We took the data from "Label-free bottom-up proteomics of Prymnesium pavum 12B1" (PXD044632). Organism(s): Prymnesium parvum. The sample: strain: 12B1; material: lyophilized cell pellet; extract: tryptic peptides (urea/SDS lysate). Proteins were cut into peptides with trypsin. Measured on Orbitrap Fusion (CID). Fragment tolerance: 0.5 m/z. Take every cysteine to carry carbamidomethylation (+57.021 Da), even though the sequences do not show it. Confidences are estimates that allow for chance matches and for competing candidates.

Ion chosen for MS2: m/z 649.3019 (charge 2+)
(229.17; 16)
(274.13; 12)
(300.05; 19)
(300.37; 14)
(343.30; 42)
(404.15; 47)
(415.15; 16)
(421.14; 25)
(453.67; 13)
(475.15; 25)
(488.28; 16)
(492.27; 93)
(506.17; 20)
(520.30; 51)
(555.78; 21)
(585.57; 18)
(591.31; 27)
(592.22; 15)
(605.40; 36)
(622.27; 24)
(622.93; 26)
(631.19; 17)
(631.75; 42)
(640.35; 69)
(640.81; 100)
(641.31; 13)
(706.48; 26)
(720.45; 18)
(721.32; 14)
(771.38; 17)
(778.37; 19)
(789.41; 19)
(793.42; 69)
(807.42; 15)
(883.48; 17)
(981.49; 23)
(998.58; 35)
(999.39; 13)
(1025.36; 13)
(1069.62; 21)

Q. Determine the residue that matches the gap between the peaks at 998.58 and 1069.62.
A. gap=71.04; residue=alanine (A); residue mass=71.04

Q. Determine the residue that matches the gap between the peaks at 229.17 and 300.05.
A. Difference 70.88, in line with alanine (A) (residue mass 71.04).

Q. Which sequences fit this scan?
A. NNADYEAPLYK [near certain, 99%]

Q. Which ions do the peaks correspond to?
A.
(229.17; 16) b2
(274.13; 12) ?
(300.05; 19) b3
(300.37; 14) ?
(343.30; 42) ?
(404.15; 47) ?
(415.15; 16) b4
(421.14; 25) ?
(453.67; 13) ?
(475.15; 25) ?
(488.28; 16) ?
(492.27; 93) ?
(506.17; 20) ?
(520.30; 51) y4
(555.78; 21) ?
(585.57; 18) ?
(591.31; 27) y5
(592.22; 15) ?
(605.40; 36) ?
(622.27; 24) ?
(622.93; 26) ?
(631.19; 17) ?
(631.75; 42) ?
(640.35; 69) prec-H2O²⁺
(640.81; 100) ?
(641.31; 13) ?
(706.48; 26) ?
(720.45; 18) y6
(721.32; 14) ?
(771.38; 17) ?
(778.37; 19) b7
(789.41; 19) ?
(793.42; 69) ?
(807.42; 15) ?
(883.48; 17) y7
(981.49; 23) y8-NH3
(998.58; 35) y8
(999.39; 13) y8+i
(1025.36; 13) ?
(1069.62; 21) y9

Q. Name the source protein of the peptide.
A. Dynein heavy chain (AB1Y20_007882, A0AB34IW81), residues 3466 to 3476.

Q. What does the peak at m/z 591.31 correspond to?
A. Assignment for m/z 591.31: y5, i.e. the last 5 residues (APLYK), charge 1+.

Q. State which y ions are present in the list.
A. y4, y5, y6, y7, y8 and y9.

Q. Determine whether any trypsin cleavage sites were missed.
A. Count: 0.